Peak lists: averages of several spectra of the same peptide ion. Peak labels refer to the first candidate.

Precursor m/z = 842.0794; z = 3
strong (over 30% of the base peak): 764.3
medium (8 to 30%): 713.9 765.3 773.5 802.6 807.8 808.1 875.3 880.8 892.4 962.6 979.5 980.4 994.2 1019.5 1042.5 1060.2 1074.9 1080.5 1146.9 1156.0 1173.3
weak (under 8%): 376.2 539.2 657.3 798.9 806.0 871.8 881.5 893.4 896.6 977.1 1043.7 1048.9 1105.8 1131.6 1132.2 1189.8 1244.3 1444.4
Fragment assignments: 376.2 -> y3 +NDK, 764.3 -> y6 +PQY, 892.4 -> y7 +Q, 979.5 -> y8 +S, 1080.5 -> y9 +T, 1048.9 -> y18^2, 1105.8 -> y19^2 +I, 1156.0 -> y20^2 +T, 1060.2 -> b9, 1173.3 -> b10 +I, 773.5 -> b14^2, 880.8 -> b16^2 +SQ, 1074.9 -> b19^2 +PQY, 1132.2 -> b20^2 +N, 1189.8 -> b21^2 +D, 875.3 -> y7-NH3, 1042.5 -> b9-H2O, 657.3 -> b12-H2O^2, 713.9 -> b13-H2O^2, 808.1 -> b15-H2O^2, 871.8 -> b16-H2O^2, 765.3 -> y6 iso1, 893.4 -> y7 iso1, 980.4 -> y8 iso1, 1043.7 -> b9-H2O iso1
Ranked matches:
- NVTIEC[Carbamidomethyl]LTEIASLTSQPQYNDK - 99%
Molecular formula: C107H174N28O40S
Source protein: Exportin-1 (xpo1, P14068)
Residues: 250-271
Stretches of unproven order: N1-V2, E5-E9, A11-L13, P17-Y19

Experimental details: Species: Schizosaccharomyces pombe. Fragmentation technique: CID. Fragment masses are of low resolution, good to about 0.5 m/z.